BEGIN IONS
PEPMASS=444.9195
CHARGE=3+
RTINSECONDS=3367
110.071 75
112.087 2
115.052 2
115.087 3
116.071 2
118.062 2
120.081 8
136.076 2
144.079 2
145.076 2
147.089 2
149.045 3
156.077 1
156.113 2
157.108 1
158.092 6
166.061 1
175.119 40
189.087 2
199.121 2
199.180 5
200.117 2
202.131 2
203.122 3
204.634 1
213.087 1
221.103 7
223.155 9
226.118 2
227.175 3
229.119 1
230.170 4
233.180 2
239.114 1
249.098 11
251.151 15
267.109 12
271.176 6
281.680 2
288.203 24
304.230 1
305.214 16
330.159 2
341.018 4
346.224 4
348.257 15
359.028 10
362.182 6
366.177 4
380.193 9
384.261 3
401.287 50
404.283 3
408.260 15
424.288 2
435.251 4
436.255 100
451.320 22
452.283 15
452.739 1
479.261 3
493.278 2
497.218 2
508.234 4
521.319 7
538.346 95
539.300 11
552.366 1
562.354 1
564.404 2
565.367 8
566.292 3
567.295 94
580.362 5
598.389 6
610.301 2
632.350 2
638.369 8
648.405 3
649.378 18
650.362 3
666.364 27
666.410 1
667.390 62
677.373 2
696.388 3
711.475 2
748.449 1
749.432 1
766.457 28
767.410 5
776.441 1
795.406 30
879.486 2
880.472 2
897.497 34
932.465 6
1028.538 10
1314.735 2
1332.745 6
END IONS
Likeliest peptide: [+304.2071]-MMVEHLLR
Match probability: 99%
Close rivals: -
Elemental formula: C52[13C]7H102N14[15N]2O14S2
Calculated mass: 1331.7378 Da
Share of listed intensity explained: 81%
Cleavages seen: 7 of 7
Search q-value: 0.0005
Precursor neutral mass: 1331.737 Da
Residues whose order the peaks leave open: none
Fragment annotation: 110.071 = imm. H | 112.087 = imm. R-NH3 | 157.108 = y1-H2O | 158.092 = y1-NH3 | 175.119 = y1 | 199.180 = int LL-CO | 223.155 = int HL-CO | 227.175 = int LL | 229.119 = int VE | 239.114 = int EH-CO | 249.098 = int EH-H2O | 251.151 = int HL | 267.109 = int EH | 271.176 = y2-NH3 | 288.203 = y2 | 305.214 = intact tag | 362.182 = int EHL-H2O | 366.177 = int VEH | 380.193 = int EHL | 384.261 = y3-NH3 | 401.287 = y3 | 408.260 = a1 | 436.255 = b1 | 479.261 = int VEHL | 493.278 = int EHLL | 497.218 = int MVEH | 521.319 = y4-NH3 | 538.346 = y4 | 539.300 = a2 | 567.295 = b2 | 638.369 = a3 | 649.378 = y5-H2O | 650.362 = y5-NH3 | 666.364 = b3 | 667.390 = y5 | 748.449 = y6-H2O | 749.432 = y6-NH3 | 766.457 = y6 | 767.410 = a4 | 795.406 = b4 | 879.486 = y7-H2O | 880.472 = y7-NH3 | 897.497 = y7 | 932.465 = b5 | 1332.745 = precursor

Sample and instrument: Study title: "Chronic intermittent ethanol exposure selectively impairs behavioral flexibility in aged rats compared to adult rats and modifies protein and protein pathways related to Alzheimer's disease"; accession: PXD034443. Sampled organism(s): Rattus norvegicus. Conditions of this sample: material: hippocampus; time: aged (70 weeks old at start); tmt mix: ethanol gavage and water gavage rats; fraction: 13. Protease for the digest: trypsin. The instrument used was Q Exactive HF.